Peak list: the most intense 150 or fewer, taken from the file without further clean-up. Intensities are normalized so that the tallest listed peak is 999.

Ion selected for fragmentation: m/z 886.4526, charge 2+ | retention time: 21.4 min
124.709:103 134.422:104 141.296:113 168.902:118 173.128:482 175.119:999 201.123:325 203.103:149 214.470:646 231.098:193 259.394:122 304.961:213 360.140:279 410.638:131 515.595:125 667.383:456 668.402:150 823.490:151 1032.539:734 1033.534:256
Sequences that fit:
- TVTEEYPERPGPVAAR [90%]
PTMs: none
Molecular formula: C77H122N22O26
Precursor mass error: +0.3 ppm
Share of listed intensity explained: 69%
Bonds covered: 4 of 15
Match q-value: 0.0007
Protein's organism: Mycobacterium tuberculosis
Residues the ladder does not order: T1-V2, T3-E8, P10-A15
Fragment annotation: 175.119 is y1, 1032.539 is y10-NH3, 173.128 is a2, 667.383 is y7, 201.123 is b2, 360.140 is int TEE, 1033.534 is y10-NH3 M+1, 231.098 is int TE, 823.490 is y8, 203.103 is int TE-CO

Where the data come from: Organism: Mycobacterium tuberculosis. Sample details: material: cells; medium: Middlebrook 7H9 with OADC; extract: whole-cell lysate, in-gel trypsin digest. The digest was prepared with trypsin. For these measurements the instrument was Q Exactive.